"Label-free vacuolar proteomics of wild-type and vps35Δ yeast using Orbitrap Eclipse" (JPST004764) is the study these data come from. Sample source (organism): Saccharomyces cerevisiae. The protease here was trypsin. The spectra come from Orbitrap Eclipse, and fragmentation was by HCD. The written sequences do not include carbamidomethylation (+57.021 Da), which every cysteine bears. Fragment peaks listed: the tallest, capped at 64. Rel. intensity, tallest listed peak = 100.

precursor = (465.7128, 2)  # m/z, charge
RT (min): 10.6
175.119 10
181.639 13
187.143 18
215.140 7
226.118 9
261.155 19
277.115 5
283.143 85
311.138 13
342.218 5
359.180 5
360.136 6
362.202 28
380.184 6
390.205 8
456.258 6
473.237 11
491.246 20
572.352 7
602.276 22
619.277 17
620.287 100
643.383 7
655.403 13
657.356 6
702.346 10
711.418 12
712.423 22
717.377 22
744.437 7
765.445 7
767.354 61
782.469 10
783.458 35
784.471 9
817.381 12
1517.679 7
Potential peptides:
  YFEETNK | 99%
Mods: none
Mass error: -2.2 ppm
Cleavages seen: 5 of 6
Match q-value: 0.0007
Protein match: 1,3-beta-glucanosyltransferase GAS1 (GAS1, P22146)
Taxon: Saccharomyces cerevisiae
Stretches of unproven order: N6-K7
Identified fragments: 261.155 y2 | 362.202 y3 | 491.246 y4 | 620.287 y5 | 767.354 y6 | 311.138 b2 | 473.237 y4-H2O | 602.276 y5-H2O | 283.143 a2 | 277.115 int FE